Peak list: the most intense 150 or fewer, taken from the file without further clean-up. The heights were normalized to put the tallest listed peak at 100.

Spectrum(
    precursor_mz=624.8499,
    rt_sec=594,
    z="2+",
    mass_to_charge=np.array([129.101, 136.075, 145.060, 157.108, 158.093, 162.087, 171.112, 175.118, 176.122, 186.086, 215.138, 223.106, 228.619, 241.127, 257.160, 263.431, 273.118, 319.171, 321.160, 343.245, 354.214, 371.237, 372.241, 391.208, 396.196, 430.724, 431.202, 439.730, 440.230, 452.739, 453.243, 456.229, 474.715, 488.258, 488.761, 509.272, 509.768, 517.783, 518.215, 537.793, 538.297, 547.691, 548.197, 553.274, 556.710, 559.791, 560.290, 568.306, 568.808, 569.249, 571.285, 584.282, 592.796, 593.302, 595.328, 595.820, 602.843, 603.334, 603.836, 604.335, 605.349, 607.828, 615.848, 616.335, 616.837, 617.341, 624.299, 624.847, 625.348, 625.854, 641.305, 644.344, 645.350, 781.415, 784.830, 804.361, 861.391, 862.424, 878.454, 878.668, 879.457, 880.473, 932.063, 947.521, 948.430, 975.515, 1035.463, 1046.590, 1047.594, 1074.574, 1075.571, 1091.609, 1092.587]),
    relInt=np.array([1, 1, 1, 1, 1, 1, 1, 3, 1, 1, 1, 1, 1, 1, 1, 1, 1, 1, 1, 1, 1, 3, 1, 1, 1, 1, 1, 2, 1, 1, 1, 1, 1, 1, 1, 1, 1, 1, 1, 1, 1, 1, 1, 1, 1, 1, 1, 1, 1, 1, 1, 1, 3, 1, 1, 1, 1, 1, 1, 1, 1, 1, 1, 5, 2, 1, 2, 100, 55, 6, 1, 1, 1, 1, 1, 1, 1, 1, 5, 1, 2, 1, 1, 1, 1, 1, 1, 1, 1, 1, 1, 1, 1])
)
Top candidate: ITRPHGNAGAVR (99%)
Formula: C52H89N21O15
Monoisotopic mass: 1247.6847 Da
Mass error: +0.4 ppm
Matched intensity: 88%
Protein's organism: Caenorhabditis elegans
Neutral mass: 1247.685 Da
Assignments: y1 (175.118); y7 (644.344); y8 (781.415); y8++ (391.208); y9 (878.454); y9++ (439.730); y10++ (517.783); y11++ (568.306); b2 (215.138); b3 (371.237); b5 (605.349); b9++ (452.739); b10 (975.515); b10++ (488.258); b11 (1074.574); b11++ (537.793); y1-H2O (157.108); y1-NH3 (158.093); y2-NH3 (257.160); y10-NH3++ (509.272); y11-NH3++ (559.791); b3-NH3 (354.214); a3 (343.245); parent-H2O++ (615.848); parent-NH3++ (616.335); parent++ (624.847); int AV (171.112); int NA (186.086); y1 M+1 (176.122); b3 M+1 (372.241); y9++ M+1 (440.230); b9++ M+1 (453.243); b10++ M+1 (488.761); y11-NH3++ M+1 (560.290); y11++ M+1 (568.808); parent-NH3++ M+1 (616.837); parent-NH3++ M+2 (617.341); parent++ M+1 (625.348); parent++ M+2 (625.854); y7 M+1 (645.350); y9 M+1 (879.457); b11 M+1 (1075.571)

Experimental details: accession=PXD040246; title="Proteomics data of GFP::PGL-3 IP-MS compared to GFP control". The material is from Caenorhabditis elegans. Conditions of this sample: material: embryos; treatment: heat stress (26 °C); extract: GFP-Trap immunoprecipitation. Proteins were digested with trypsin. The fragmentation method was HCD, and the measurements were made on Orbitrap Exploris 480.